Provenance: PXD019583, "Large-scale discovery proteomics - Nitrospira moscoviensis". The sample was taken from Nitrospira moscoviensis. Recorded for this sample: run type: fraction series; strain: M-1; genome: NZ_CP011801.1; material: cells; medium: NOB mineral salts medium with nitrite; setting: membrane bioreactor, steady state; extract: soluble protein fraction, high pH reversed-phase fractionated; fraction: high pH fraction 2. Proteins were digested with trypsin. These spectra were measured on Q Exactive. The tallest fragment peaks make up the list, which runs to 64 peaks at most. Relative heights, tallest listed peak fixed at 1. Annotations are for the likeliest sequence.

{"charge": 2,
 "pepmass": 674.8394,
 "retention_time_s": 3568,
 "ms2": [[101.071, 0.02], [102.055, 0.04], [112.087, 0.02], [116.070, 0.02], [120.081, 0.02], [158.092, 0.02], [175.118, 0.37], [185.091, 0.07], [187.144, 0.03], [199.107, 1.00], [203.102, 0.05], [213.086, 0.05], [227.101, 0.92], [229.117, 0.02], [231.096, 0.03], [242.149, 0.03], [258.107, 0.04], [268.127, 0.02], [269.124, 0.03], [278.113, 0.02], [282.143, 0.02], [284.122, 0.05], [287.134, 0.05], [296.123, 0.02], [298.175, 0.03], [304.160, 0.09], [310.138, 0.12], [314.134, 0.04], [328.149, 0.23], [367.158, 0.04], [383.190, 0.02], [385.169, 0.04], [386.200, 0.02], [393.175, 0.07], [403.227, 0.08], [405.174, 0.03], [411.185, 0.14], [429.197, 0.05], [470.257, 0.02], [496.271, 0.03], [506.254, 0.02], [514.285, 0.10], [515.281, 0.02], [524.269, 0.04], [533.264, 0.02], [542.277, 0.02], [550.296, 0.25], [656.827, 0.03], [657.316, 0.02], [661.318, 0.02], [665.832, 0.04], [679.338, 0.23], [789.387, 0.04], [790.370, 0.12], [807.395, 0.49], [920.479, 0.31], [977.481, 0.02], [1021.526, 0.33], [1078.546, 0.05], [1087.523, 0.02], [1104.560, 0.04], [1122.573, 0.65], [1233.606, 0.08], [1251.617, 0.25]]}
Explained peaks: 175.118 = y1+, 304.160 = y2+, 403.227 = y3+, 550.296 = y4+, 679.338 = y5+, 807.395 = y6+, 920.479 = y7+, 1021.526 = y8+, 1122.573 = y9+, 1251.617 = y10+, 227.101 = b2+, 328.149 = b3+, 429.197 = b4+, 542.277 = b5+, 158.092 = y1-NH3+, 287.134 = y2-NH3+, 386.200 = y3-NH3+, 533.264 = y4-NH3+, 789.387 = y6-H2O+, 790.370 = y6-NH3+, 1104.560 = y9-H2O+, 1233.606 = y10-H2O+, 310.138 = b3-H2O+, 411.185 = b4-H2O+, 524.269 = b5-H2O+, 199.107 = a2+, 514.285 = a5+, 665.832 = prec-H2O++, 185.091 = TT-H2O internal, 203.102 = TT internal, 213.086 = ET-H2O internal, 229.117 = VE internal, 231.096 = ET internal, 242.149 = LQ internal, 258.107 = QE internal, 405.174 = QEF internal, 101.071 = imm Q, 102.055 = imm E, 112.087 = imm R-NH3, 120.081 = imm F
Assignment: PETTLQEFVER [very strong, 99%]
PTMs: none
Organism: Nitrospira moscoviensis
Residues the ladder does not order: none